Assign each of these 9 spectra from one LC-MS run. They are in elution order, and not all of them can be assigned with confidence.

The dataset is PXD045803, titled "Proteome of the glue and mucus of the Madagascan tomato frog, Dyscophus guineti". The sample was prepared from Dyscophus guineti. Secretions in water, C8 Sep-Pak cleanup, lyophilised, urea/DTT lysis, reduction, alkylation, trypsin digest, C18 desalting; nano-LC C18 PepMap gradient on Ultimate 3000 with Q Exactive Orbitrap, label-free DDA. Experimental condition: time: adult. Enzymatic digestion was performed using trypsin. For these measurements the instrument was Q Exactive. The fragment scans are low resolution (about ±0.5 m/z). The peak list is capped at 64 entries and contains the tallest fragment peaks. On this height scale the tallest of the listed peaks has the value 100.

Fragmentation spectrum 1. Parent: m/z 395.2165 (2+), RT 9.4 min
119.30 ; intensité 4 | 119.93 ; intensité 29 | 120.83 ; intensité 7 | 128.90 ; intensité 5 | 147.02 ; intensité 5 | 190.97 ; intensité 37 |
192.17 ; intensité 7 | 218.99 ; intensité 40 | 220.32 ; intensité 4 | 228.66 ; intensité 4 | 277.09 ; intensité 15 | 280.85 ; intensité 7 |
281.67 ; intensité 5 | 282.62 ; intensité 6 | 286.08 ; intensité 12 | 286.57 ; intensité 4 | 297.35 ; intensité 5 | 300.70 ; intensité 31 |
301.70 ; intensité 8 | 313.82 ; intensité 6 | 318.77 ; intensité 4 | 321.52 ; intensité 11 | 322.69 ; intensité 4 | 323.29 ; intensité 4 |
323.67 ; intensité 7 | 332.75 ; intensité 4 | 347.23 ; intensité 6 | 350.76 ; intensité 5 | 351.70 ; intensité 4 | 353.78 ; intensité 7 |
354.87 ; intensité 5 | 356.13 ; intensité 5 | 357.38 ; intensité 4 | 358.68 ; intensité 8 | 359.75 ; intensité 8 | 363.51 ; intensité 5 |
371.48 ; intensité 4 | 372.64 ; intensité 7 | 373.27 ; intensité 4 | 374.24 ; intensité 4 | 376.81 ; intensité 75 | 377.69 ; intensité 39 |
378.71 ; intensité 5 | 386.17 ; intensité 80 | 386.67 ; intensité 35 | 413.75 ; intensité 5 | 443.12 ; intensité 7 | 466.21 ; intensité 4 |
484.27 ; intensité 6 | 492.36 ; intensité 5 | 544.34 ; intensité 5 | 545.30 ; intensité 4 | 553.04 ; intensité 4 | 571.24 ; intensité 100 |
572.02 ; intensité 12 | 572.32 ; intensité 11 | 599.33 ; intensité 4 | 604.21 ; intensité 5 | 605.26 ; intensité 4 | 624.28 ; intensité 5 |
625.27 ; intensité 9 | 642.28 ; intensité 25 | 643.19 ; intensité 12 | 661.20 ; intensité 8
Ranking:
1. FASHTVK	99%
Explained peaks: 147.02 y1, 190.97 a2, 218.99 b2, 277.09 y5-H2O^2, 286.08 y5^2, 321.52 y6^2, 347.23 y3, 386.17 p-H2O^2, 443.12 b4, 466.21 y4-H2O, 484.27 y4, 571.24 y5, 624.28 y6-H2O, 625.27 b6-H2O or y6-NH3, 642.28 y6

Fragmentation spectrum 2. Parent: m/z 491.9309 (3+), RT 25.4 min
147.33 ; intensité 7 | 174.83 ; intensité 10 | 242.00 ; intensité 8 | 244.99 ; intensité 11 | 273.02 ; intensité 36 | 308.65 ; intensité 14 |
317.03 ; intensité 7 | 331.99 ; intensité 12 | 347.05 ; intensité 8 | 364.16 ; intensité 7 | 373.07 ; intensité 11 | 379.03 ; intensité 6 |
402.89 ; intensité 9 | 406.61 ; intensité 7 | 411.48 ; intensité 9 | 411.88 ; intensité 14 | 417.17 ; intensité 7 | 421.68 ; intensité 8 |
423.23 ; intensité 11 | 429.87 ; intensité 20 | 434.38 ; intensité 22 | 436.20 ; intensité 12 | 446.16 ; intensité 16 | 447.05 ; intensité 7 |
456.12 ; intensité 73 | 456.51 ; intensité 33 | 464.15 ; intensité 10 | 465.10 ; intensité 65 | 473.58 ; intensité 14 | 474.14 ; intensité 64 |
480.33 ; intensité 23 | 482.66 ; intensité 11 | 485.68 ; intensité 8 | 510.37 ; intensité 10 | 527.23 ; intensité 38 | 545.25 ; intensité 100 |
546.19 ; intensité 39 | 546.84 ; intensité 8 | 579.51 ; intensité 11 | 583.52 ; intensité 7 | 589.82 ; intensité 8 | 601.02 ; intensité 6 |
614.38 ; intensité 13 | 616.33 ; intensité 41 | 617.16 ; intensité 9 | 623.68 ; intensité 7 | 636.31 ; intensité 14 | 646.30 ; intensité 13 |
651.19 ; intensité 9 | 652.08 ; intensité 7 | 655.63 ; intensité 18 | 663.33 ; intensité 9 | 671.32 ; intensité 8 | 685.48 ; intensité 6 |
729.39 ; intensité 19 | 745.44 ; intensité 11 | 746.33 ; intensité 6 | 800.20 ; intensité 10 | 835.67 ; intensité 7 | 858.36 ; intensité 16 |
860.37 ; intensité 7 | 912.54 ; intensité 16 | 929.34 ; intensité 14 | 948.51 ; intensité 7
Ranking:
1. QVSVISDEAPTTVK	99%
Explained peaks: 273.02 y5^2, 308.65 y6^2, 347.05 y3, 364.16 y7-H2O^2, 373.07 y7^2, 429.87 b8^2, 456.12 b9-H2O^2, 465.10 b9^2, 474.14 y9^2, 527.23 b5, 545.25 y5, 546.19 y5+i, 614.38 b6, 616.33 y6, 617.16 y6+i, 623.68 y12^2, 729.39 b7, 745.44 y7, 746.33 y7+i, 858.36 b8, 860.37 y8, 929.34 b9

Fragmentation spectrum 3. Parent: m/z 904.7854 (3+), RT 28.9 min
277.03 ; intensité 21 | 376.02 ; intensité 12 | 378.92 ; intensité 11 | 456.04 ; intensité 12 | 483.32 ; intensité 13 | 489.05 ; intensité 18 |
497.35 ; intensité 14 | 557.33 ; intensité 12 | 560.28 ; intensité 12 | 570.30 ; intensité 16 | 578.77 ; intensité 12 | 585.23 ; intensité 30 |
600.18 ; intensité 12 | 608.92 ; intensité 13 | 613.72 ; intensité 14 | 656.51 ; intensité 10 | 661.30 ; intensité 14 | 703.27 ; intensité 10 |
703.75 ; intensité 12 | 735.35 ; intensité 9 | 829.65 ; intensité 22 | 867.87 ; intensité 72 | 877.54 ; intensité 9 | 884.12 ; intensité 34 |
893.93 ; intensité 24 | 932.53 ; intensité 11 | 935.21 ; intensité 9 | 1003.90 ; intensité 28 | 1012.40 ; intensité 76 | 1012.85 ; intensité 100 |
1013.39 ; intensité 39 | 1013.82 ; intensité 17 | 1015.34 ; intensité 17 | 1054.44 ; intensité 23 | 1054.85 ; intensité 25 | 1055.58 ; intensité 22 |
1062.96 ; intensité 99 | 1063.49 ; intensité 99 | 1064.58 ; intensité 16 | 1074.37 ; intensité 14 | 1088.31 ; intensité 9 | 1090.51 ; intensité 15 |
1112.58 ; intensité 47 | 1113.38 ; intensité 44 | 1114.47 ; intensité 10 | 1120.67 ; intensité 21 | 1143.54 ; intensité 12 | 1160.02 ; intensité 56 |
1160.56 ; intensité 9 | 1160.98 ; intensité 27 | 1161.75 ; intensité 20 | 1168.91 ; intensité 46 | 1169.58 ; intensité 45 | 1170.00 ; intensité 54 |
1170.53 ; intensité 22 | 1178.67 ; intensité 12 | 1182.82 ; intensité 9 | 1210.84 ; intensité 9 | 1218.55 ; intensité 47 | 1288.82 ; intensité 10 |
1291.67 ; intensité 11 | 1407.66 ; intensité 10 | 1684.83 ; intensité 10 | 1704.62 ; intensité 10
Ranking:
1. M[Oxidation]EVLVTGTEDNTPVSITSSQANFKK	90%
Explained peaks: 277.03 b2, 376.02 b3, 489.05 b4 or b9^2, 560.28 a5, 570.30 b5-H2O, 656.51 y18^3, 661.30 a6, 703.75 y13^2, 735.35 y6, 1012.85 y19^2, 1062.96 y20^2, 1112.58 y21^2, 1168.91 y22^2, 1210.84 y11 or b23-H2O^2, 1218.55 y23^2, 1684.83 b16-H2O

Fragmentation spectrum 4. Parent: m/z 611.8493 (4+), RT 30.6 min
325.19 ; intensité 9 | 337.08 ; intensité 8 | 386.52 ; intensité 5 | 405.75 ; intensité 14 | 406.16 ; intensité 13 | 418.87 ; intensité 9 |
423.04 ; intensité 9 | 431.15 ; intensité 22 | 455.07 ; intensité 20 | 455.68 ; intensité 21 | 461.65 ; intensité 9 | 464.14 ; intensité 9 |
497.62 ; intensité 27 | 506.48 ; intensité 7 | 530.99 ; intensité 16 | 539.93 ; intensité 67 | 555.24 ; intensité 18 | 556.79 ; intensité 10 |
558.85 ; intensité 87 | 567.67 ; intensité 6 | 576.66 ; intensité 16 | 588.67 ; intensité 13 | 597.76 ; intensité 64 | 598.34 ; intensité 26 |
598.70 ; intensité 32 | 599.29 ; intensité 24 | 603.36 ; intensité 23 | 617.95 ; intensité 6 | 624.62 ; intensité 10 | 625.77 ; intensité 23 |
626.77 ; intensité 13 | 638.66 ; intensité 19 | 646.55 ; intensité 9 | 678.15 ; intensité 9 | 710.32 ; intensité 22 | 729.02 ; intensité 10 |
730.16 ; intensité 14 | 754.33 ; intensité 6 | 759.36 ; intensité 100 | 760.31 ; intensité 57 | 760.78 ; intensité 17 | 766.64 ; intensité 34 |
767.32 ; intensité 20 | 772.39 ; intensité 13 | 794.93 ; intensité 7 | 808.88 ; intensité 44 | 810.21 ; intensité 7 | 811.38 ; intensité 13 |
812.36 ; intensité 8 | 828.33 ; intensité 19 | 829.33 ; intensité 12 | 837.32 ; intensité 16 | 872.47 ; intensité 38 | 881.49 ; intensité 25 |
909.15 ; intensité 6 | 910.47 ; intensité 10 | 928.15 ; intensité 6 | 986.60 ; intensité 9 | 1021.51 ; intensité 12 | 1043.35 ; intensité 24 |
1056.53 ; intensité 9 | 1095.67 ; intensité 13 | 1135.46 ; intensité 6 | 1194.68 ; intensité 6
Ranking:
1. VGKDETVRVPIPPEVGSEPVVIK	90%
Explained peaks: 386.52 y7^2, 539.93 b15^3, 555.24 y5, 558.85 b16^3, 597.76 b11^2, 625.77 y12^2, 646.55 b12^2, 754.33 y7-NH3, 759.36 b14^2, 808.88 b15^2, 811.38 y8-NH3, 812.36 y8-NH3+i, 828.33 y8, 829.33 y8+i, 837.32 b16^2, 872.47 b17-H2O^2 or b17-NH3^2, 910.47 y9-NH3, 1056.53 y10, 1194.68 b11

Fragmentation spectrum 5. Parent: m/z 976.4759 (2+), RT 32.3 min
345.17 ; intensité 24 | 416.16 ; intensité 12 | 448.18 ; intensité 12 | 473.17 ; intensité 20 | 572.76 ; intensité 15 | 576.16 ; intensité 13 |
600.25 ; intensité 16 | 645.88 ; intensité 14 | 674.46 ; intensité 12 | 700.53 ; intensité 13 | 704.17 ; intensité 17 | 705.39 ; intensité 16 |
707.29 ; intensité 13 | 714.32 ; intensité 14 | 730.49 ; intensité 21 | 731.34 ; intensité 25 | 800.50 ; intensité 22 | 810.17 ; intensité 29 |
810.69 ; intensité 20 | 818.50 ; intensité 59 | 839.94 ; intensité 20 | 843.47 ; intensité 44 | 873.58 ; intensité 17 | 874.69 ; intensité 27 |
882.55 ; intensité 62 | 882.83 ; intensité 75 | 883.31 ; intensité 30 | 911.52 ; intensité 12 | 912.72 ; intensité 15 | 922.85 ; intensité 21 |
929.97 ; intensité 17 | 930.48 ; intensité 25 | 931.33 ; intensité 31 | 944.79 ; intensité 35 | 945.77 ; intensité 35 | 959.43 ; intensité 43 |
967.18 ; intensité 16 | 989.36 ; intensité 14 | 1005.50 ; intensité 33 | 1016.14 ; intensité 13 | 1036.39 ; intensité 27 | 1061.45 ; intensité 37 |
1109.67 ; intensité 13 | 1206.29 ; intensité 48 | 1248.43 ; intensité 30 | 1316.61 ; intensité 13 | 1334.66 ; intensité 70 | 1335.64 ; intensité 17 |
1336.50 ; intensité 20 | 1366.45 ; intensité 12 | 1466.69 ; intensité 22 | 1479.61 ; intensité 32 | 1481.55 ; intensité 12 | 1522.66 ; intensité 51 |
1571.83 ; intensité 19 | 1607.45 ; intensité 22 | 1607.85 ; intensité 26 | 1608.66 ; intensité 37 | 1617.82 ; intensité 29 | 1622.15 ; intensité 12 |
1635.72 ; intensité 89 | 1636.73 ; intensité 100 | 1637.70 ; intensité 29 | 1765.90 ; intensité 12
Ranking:
1. GMKPGM[Oxidation]SWMSIGSLGAPTK	75%
2. GMKP[Oxidation]GMSWMSIGSLGAPTK	25%
Explained peaks (best match): 345.17 y3, 416.16 y4, 473.17 y5, 600.25 b6-H2O, 730.49 y8, 818.50 y16^2, 843.47 y9, 882.83 y17^2, 930.48 y10, 1061.45 y11, 1316.61 y13-H2O, 1334.66 y13, 1335.64 y13+i, 1366.45 b13, 1479.61 b14, 1481.55 y14, 1607.85 b16, 1617.82 y16-H2O, 1635.72 y16, 1636.73 y16+i

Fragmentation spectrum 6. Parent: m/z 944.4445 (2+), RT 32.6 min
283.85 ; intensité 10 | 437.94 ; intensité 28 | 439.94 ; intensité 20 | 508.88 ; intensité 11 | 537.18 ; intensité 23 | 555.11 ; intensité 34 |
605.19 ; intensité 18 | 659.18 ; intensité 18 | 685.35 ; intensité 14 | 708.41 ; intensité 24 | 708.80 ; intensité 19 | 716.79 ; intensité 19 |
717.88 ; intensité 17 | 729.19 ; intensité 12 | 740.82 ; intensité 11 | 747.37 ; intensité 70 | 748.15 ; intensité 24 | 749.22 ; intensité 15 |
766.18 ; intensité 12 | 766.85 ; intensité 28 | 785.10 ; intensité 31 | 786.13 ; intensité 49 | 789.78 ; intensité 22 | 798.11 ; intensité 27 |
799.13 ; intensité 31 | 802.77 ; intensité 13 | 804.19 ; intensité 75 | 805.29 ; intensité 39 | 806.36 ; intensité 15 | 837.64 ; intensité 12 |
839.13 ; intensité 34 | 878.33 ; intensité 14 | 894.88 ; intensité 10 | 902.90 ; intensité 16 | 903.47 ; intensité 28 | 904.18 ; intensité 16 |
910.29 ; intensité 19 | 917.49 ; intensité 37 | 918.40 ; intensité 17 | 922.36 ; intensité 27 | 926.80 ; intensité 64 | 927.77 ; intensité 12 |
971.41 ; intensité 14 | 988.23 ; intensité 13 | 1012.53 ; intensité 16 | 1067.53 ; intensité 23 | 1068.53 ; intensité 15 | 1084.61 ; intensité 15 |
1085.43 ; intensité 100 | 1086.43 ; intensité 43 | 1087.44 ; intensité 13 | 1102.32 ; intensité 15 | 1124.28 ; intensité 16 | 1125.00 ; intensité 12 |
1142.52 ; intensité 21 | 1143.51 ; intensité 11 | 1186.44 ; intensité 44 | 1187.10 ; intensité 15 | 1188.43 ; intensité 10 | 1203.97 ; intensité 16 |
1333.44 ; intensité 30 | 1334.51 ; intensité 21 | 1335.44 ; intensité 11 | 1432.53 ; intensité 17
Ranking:
1. EYYVM[Oxidation]TPALGPPNEYK	99%
Explained peaks: 437.94 b3-H2O, 537.18 b4-H2O, 555.11 b4, 716.79 y13^2, 729.19 y6-H2O, 747.37 y6, 785.10 b6-H2O, 804.19 y7, 805.29 y7+i, 917.49 y8, 918.40 y8+i, 971.41 b8 or y9-NH3, 988.23 y9, 1085.43 y10, 1086.43 y10+i, 1186.44 y11, 1333.44 y12, 1334.51 y12+i, 1432.53 y13 or b13-NH3

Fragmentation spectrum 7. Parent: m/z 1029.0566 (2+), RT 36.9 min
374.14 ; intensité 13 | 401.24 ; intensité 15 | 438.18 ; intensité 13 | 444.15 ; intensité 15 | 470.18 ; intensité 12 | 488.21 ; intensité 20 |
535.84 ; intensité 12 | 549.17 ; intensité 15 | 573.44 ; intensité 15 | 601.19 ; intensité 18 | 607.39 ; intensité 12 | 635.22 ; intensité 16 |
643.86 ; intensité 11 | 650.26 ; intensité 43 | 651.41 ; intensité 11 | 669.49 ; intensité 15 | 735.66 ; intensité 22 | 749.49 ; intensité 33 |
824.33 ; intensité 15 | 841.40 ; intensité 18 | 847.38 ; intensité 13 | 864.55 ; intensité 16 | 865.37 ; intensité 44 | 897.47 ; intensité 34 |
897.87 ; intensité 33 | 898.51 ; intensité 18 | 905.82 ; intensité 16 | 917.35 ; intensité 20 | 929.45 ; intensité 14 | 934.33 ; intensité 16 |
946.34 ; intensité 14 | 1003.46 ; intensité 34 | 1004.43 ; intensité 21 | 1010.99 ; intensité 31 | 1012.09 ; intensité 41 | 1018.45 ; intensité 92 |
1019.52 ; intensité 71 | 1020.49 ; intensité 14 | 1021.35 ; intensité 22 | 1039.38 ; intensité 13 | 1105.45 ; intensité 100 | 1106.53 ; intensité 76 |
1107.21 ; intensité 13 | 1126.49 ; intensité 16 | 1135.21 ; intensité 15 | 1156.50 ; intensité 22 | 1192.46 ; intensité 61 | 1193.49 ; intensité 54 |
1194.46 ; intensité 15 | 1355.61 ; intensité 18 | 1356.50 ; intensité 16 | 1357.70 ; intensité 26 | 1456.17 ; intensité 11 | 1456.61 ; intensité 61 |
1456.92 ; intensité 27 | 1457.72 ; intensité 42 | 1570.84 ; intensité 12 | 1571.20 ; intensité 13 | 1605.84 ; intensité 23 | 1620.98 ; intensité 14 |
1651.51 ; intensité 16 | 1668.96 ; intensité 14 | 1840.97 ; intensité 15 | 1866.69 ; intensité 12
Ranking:
1. QFIVITYSSPATVNVYVR	99%
Explained peaks: 470.18 b4-H2O, 488.21 b4, 601.19 b5, 650.26 y5, 651.41 y5+i, 749.49 y6, 847.38 b7-H2O, 865.37 b7, 934.33 b8-H2O, 1018.45 y9, 1019.52 y9+i, 1021.35 b9-H2O, 1039.38 b9, 1105.45 y10, 1106.53 y10+i, 1192.46 y11, 1193.49 y11+i, 1355.61 y12, 1356.50 y12+i, 1456.61 y13

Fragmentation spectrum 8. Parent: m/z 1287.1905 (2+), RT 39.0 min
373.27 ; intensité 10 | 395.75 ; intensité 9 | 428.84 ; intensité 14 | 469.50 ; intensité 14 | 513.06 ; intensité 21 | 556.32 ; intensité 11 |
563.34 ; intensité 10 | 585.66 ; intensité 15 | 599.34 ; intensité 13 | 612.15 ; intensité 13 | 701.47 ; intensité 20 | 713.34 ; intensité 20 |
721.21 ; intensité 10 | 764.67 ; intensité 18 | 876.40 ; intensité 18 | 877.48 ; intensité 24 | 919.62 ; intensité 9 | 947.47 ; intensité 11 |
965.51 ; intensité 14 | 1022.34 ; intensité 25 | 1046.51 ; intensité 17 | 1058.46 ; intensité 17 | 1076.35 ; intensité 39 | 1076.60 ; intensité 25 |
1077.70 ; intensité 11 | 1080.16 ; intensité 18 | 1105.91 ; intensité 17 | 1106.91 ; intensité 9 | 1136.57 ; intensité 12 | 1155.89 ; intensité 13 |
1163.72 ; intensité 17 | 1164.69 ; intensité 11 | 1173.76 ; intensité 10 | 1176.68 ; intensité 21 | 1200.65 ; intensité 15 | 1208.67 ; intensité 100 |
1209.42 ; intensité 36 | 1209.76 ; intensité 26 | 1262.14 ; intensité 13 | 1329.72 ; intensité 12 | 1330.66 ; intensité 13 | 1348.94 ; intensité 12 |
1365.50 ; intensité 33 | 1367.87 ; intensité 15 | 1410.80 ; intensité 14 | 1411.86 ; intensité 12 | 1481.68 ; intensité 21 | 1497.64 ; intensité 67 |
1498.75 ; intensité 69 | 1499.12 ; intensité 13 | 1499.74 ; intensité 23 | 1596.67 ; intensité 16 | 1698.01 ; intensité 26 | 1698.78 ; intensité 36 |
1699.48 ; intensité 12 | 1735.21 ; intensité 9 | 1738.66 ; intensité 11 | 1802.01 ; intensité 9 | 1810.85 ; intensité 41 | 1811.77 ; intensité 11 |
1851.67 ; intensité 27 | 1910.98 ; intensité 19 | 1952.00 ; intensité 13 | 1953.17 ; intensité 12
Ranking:
1. TYVKGDVITVSMAPFQTILFQSK	90%
Explained peaks: 876.40 b8, 947.47 y8-NH3, 1058.46 b10-H2O, 1076.35 b10, 1163.72 b11, 1164.69 b11+i, 1208.67 y10, 1365.50 b13, 1410.80 y12, 1411.86 y12+i, 1497.64 y13, 1498.75 y13+i, 1596.67 y14, 1698.01 y15, 1810.85 y16, 1811.77 y16+i, 1952.00 b18, 1953.17 b18+i

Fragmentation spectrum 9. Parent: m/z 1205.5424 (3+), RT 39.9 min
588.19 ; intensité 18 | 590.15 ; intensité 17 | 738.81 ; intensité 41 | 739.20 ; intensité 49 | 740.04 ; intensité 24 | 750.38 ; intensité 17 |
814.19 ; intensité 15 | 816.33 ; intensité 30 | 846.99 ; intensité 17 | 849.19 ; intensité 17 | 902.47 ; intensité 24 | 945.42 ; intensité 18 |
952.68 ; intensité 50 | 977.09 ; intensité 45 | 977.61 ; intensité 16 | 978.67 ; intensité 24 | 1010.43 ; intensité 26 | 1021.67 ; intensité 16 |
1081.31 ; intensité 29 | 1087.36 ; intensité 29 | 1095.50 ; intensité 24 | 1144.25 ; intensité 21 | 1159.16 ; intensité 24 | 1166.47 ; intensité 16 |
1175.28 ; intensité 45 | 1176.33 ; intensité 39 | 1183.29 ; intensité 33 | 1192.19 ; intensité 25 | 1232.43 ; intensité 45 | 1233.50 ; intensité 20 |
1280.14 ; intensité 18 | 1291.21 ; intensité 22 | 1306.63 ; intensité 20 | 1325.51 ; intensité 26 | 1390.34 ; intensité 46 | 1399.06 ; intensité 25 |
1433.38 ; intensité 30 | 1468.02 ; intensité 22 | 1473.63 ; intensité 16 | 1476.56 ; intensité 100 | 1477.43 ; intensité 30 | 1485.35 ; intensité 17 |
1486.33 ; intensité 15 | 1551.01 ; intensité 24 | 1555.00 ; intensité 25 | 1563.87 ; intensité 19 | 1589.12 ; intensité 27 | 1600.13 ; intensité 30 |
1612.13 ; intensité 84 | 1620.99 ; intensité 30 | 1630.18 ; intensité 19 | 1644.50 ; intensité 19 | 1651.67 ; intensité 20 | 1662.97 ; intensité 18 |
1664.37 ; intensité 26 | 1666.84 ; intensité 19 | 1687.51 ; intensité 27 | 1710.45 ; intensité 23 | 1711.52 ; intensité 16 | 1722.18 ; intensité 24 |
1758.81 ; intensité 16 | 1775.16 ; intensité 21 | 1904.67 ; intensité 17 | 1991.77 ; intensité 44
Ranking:
1. NTC[Carbamidomethyl]IQNSWGTEELELESM[Oxidation]PFGPGDNFEVEIR	90%
Explained peaks: 588.19 y10^2, 739.20 y13^2, 846.99 y15-H2O^2, 952.68 b16^2, 977.09 y17^2, 1144.25 b10-H2O, 1175.28 y10, 1176.33 y10+i, 1192.19 b20^2, 1232.43 y11, 1233.50 y11+i, 1399.06 y24^2, 1476.56 y13, 1477.43 y13+i, 1563.87 y27^2, 1600.13 b28^2, 1644.50 b14-H2O, 1664.37 b29^2, 1904.67 b16, 1991.77 b17